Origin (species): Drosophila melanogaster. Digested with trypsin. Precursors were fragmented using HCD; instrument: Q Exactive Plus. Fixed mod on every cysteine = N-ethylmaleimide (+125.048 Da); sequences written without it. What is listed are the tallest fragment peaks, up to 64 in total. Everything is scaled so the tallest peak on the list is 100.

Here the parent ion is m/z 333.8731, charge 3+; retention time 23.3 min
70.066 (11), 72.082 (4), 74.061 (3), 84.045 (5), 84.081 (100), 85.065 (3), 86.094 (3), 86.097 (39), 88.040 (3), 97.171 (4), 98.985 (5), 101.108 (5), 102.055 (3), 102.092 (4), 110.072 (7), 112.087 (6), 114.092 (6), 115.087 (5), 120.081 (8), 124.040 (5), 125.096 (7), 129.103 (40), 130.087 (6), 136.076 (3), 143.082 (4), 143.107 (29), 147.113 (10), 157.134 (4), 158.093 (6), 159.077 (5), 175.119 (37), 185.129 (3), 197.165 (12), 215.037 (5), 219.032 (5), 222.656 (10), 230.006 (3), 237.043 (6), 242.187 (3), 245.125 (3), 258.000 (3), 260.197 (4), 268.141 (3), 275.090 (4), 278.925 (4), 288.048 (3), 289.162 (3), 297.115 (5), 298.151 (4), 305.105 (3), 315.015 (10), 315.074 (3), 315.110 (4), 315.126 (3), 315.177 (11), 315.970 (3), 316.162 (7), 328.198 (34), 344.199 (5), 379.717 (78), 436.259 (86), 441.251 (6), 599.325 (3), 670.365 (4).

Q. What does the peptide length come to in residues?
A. 9 residues.

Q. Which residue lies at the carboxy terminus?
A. R = arginine.

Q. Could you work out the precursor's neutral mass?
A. The m/z less the proton mass (1.00728), all multiplied by 3, is 998.597 Da.

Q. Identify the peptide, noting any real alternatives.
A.
- KIAAGDRLR 0.99

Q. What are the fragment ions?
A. 84.081 [imm K-NH3]; 86.097 [imm L/I]; 88.040 [imm D]; 101.108 [a1]; 112.087 [imm R-NH3]; 115.087 [internal-AA-CO]; 143.082 [internal-AA]; 157.134 [internal-IA-CO]; 158.093 [y1-NH3]; 175.119 [y1]; 185.129 [internal-IA]; 222.656 [y3(2+)]; 242.187 [b2]; 328.198 [precursor-NH3(3+)]; 344.199 [y6(2+)]; 379.717 [y7(2+)]; 436.259 [y8(2+)]; 599.325 [y5-NH3]; 670.365 [y6-NH3]